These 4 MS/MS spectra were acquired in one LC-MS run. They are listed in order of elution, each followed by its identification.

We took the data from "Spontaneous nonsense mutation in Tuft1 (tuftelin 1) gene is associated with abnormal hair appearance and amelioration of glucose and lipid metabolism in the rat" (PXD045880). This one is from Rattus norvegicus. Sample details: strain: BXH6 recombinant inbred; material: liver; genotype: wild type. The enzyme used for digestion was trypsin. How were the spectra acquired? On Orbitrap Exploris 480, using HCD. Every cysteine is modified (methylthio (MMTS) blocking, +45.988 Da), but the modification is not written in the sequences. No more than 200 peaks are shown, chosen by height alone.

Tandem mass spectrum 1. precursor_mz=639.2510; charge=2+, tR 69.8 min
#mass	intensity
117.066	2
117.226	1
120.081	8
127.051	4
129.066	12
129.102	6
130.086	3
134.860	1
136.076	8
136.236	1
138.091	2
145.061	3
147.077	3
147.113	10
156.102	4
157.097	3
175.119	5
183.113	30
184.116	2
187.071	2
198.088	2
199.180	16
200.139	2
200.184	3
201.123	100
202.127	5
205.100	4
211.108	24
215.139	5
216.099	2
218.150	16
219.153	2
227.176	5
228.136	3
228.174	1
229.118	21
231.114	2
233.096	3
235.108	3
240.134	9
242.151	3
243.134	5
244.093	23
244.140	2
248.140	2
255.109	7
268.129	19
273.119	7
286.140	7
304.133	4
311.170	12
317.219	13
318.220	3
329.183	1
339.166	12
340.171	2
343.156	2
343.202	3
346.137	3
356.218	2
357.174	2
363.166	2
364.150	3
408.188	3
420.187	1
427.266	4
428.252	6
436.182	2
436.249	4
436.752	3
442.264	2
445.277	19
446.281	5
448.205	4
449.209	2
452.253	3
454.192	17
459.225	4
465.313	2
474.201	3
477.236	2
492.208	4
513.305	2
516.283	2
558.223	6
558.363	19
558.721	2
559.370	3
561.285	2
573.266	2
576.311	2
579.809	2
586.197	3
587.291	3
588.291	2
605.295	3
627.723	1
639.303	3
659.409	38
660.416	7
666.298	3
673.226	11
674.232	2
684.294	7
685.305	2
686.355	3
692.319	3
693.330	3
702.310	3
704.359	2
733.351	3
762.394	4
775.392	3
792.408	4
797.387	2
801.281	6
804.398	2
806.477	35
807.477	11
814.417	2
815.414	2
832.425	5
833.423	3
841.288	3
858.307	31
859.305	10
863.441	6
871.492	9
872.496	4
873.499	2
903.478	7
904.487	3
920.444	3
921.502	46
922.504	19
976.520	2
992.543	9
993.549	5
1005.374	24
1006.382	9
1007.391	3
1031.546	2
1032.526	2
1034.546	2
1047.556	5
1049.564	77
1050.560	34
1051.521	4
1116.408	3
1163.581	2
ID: GSQFGQSCCLR, probability 0.90
Peaks accounted for:
m/z 117.066: a2+
m/z 120.081: immonium F
m/z 127.051: b2-H2O+
m/z 145.061: b2+
m/z 175.119: y1+
m/z 255.109: b3-H2O+
m/z 273.119: b3+
m/z 420.187: b4+
m/z 558.223: y9-H2O++
m/z 558.721: y9-H2O++ iso1
m/z 586.197: y4+
m/z 673.226: y5+
m/z 674.232: y5+ iso1
m/z 801.281: y6+
m/z 841.288: b8+
m/z 858.307: y7+
m/z 859.305: y7+ iso1
m/z 1005.374: y8+
m/z 1006.382: y8+ iso1
m/z 1007.391: y8+ iso2
m/z 1116.408: y9-NH3+

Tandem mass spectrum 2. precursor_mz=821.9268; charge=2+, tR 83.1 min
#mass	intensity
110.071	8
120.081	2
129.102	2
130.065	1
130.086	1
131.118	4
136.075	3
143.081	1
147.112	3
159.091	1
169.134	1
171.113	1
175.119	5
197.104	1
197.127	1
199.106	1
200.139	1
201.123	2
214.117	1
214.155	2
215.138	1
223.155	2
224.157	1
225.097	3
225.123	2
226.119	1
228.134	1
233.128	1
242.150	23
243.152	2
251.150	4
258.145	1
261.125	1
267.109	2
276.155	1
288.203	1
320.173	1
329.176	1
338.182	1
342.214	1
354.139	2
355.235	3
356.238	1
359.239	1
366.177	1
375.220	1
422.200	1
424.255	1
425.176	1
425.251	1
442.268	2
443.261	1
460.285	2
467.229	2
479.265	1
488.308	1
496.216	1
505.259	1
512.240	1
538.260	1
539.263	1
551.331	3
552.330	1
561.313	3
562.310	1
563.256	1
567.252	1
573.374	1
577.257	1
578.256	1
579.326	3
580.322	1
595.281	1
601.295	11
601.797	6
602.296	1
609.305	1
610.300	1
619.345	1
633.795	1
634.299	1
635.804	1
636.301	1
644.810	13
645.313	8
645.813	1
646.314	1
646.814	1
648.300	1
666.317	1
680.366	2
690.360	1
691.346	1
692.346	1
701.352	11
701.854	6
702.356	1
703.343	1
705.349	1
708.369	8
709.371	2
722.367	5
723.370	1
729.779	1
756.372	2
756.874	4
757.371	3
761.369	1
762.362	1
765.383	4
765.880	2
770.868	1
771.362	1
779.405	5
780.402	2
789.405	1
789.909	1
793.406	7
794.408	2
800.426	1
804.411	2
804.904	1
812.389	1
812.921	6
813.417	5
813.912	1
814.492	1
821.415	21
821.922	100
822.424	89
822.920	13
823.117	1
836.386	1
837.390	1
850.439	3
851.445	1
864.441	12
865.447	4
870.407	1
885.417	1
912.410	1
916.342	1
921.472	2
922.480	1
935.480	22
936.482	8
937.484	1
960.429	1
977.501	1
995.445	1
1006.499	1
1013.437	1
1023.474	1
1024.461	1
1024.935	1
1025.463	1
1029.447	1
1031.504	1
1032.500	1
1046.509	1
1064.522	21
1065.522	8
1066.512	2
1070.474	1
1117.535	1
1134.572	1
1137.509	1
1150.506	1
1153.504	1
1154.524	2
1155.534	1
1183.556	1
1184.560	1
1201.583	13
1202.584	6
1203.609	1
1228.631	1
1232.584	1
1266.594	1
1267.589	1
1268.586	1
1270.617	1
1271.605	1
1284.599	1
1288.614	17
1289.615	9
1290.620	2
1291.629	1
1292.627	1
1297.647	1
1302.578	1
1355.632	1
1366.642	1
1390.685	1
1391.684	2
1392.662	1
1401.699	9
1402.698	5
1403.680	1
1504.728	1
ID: LQISHEAAACITALR, probability 0.99
Peaks accounted for:
m/z 110.071: immonium H
m/z 143.081: internal-AA
m/z 175.119: y1+
m/z 197.104: internal-SH-CO
m/z 197.127: internal-IT-H2O
m/z 201.123: internal-IS
m/z 214.117: internal-AAA
m/z 214.155: a2+
m/z 215.138: internal-IT
m/z 225.097: internal-SH
m/z 225.123: b2-NH3+
m/z 242.150: b2+
m/z 243.152: b2+ iso1
m/z 267.109: internal-HE
m/z 288.203: y2+
m/z 320.173: internal-ISH-H2O
m/z 338.182: internal-ISH
m/z 342.214: y3-NH3+
m/z 354.139: internal-SHE
m/z 355.235: b3+
m/z 356.238: b3+ iso1
m/z 359.239: y3+
m/z 424.255: b4-H2O+
m/z 425.176: internal-SHEA
m/z 442.268: b4+
m/z 443.261: y4-NH3+
m/z 460.285: y4+
m/z 551.331: a5+
m/z 552.330: a5+ iso1
m/z 561.313: b5-H2O+
m/z 573.374: y5+
m/z 579.326: b5+
m/z 601.295: y11++
m/z 601.797: y11++ iso1
m/z 602.296: y11++ iso2
m/z 633.795: b12-H2O++
m/z 634.299: b12-NH3++
m/z 635.804: y12-H2O++
m/z 636.301: y12-H2O++ iso1
m/z 644.810: y12++
m/z 645.313: y12++ iso1
m/z 645.813: y12++ iso2
m/z 646.314: y12++ iso3
m/z 690.360: b6-H2O+
m/z 691.346: b6-NH3+
m/z 692.346: y13-H2O++
m/z 701.352: y13++
m/z 701.854: y13++ iso1
m/z 702.356: y13++ iso2
m/z 705.349: y6-NH3+
m/z 708.369: b6+
m/z 709.371: b6+ iso1
m/z 722.367: y6+
m/z 723.370: y6+ iso1
m/z 756.372: y14-H2O++
m/z 756.874: y14-NH3++
m/z 757.371: y14-NH3++ iso1
m/z 765.383: y14++
m/z 765.880: y14++ iso1
m/z 779.405: b7+
m/z 780.402: b7+ iso1
m/z 793.406: y7+
m/z 794.408: y7+ iso1
m/z 812.921: parent-H2O++
m/z 813.417: parent-H2O++ iso1
m/z 813.912: parent-H2O++ iso2
m/z 821.922: parent++
m/z 822.424: parent++ iso1
m/z 822.920: parent++ iso2
m/z 850.439: b8+
m/z 851.445: b8+ iso1
m/z 864.441: y8+
m/z 865.447: y8+ iso1
m/z 921.472: b9+
m/z 922.480: b9+ iso1
m/z 935.480: y9+
m/z 936.482: y9+ iso1
m/z 937.484: y9+ iso2
m/z 1046.509: y10-H2O+
m/z 1064.522: y10+
m/z 1065.522: y10+ iso1
m/z 1070.474: b10+
m/z 1183.556: b11+
m/z 1184.560: b11+ iso1
m/z 1201.583: y11+
m/z 1202.584: y11+ iso1
m/z 1266.594: b12-H2O+
m/z 1267.589: b12-NH3+
m/z 1268.586: b12-NH3+ iso1
m/z 1284.599: b12+
m/z 1288.614: y12+
m/z 1289.615: y12+ iso1
m/z 1290.620: y12+ iso2
m/z 1291.629: y12+ iso3
m/z 1355.632: b13+
m/z 1401.699: y13+
m/z 1402.698: y13+ iso1

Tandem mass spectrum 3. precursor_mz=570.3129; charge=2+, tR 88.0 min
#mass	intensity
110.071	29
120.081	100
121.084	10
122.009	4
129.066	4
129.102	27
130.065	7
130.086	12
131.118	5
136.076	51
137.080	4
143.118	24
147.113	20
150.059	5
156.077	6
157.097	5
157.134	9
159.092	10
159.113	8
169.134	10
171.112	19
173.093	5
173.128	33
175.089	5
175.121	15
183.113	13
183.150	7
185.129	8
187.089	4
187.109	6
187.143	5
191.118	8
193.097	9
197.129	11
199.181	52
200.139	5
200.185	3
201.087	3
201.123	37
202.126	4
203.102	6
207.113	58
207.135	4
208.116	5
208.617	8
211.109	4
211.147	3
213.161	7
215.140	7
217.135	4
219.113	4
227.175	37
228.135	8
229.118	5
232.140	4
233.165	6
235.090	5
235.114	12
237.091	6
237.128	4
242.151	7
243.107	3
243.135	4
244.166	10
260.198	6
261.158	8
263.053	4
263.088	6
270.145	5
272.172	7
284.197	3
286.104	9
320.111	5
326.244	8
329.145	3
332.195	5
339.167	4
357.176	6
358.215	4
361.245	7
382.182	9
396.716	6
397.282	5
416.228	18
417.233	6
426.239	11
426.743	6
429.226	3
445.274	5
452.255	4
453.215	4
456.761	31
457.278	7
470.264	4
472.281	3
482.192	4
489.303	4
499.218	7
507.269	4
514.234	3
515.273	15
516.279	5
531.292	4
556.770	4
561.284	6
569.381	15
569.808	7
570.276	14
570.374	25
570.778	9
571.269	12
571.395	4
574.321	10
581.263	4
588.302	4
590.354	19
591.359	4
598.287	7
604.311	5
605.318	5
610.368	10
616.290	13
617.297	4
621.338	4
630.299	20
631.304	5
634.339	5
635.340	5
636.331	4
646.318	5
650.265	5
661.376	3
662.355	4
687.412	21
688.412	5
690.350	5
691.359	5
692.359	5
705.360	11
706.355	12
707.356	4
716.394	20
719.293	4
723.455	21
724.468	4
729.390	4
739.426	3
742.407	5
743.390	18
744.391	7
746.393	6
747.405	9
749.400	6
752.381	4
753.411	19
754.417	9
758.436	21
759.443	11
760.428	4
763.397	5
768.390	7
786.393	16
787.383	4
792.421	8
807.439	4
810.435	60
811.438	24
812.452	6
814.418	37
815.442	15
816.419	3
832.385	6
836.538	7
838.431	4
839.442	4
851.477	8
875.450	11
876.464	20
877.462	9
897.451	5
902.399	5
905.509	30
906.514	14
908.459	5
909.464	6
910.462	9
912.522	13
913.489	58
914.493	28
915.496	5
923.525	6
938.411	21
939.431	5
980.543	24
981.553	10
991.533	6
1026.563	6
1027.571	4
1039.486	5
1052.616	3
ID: SFFALELANK, probability 0.99
Peaks accounted for:
m/z 120.081: immonium F
m/z 121.084: immonium F iso1
m/z 129.102: y1-H2O+
m/z 130.086: y1-NH3+
m/z 147.113: y1+
m/z 207.113: a2+
m/z 208.116: a2+ iso1
m/z 261.158: y2+
m/z 332.195: y3+
m/z 382.182: b3+
m/z 445.274: y4+
m/z 453.215: b4+
m/z 574.321: y5+
m/z 687.412: y6+
m/z 688.412: y6+ iso1
m/z 758.436: y7+
m/z 759.443: y7+ iso1
m/z 905.509: y8+
m/z 906.514: y8+ iso1

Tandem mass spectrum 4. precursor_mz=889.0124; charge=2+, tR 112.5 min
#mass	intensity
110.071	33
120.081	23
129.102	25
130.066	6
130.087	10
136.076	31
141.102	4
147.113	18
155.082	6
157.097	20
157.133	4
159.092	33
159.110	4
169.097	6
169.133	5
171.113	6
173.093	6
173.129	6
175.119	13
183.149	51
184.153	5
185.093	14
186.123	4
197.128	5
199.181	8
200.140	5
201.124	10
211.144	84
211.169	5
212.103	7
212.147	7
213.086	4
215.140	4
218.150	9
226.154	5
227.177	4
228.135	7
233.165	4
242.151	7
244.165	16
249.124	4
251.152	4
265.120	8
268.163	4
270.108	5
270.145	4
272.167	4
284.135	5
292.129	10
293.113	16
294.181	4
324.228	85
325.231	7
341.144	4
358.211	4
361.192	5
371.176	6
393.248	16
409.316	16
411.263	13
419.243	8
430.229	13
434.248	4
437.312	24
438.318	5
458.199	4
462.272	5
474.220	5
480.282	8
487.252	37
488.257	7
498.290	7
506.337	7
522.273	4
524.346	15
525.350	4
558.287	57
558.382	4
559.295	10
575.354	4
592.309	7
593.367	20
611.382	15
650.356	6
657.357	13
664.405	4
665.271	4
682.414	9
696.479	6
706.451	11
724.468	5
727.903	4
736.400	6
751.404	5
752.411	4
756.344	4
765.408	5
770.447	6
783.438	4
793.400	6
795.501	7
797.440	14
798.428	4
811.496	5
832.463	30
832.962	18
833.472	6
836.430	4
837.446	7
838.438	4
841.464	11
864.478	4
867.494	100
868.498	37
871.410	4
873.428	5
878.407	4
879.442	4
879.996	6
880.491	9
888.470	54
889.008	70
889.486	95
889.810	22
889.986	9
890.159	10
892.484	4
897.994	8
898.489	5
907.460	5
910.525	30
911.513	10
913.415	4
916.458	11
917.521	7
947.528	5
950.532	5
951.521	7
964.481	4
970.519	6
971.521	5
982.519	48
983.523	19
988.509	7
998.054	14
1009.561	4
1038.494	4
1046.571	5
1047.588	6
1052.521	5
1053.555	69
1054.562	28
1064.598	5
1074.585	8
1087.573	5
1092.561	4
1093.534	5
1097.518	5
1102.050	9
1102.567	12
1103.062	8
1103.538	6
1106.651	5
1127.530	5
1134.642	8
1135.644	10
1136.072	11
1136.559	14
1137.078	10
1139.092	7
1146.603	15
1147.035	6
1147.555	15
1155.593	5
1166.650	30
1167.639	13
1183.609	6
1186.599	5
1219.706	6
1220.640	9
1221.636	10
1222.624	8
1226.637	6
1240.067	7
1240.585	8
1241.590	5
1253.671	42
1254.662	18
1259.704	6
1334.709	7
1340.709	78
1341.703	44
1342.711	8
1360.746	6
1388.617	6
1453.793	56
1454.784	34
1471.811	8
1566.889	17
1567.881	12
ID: IPILSSLADPLVAGPDAK, probability 0.99
Peaks accounted for:
m/z 129.102: y1-H2O+
m/z 130.087: y1-NH3+
m/z 147.113: y1+
m/z 155.082: internal-GP
m/z 171.113: internal-VA
m/z 183.149: a2+
m/z 184.153: a2+ iso1
m/z 185.093: internal-DP-CO
m/z 199.181: internal-IL-CO
m/z 200.140: y2-H2O+
m/z 201.124: y2-NH3+
m/z 211.144: b2+
m/z 212.147: b2+ iso1
m/z 213.086: internal-DP
m/z 218.150: y2+
m/z 227.177: internal-IL
m/z 228.135: internal-VAG
m/z 270.108: internal-GPD
m/z 324.228: b3+
m/z 325.231: b3+ iso1
m/z 341.144: internal-AGPD
m/z 409.316: a4+
m/z 411.263: internal-PILS
m/z 430.229: y4+
m/z 434.248: y9++
m/z 437.312: b4+
m/z 438.318: b4+ iso1
m/z 487.252: y5+
m/z 488.257: y5+ iso1
m/z 498.290: internal-PILSS
m/z 506.337: b5-H2O+
m/z 524.346: b5+
m/z 525.350: b5+ iso1
m/z 558.287: y6+
m/z 559.295: y6+ iso1
m/z 593.367: b6-H2O+
m/z 611.382: b6+
m/z 657.357: y7+
m/z 706.451: b7-H2O+
m/z 724.468: b7+
m/z 770.447: y8+
m/z 795.501: b8+
m/z 832.463: y17++
m/z 832.962: y17++ iso1
m/z 867.494: y9+
m/z 868.498: y9+ iso1
m/z 879.996: parent-H2O++
m/z 880.491: parent-NH3++
m/z 889.008: parent++
m/z 910.525: b9+
m/z 982.519: y10+
m/z 983.523: y10+ iso1
m/z 1053.555: y11+
m/z 1054.562: y11+ iso1
m/z 1166.650: y12+
m/z 1253.671: y13+
m/z 1340.709: y14+
m/z 1341.703: y14+ iso1
m/z 1342.711: y14+ iso2
m/z 1453.793: y15+
m/z 1454.784: y15+ iso1
m/z 1566.889: y16+
m/z 1567.881: y16+ iso1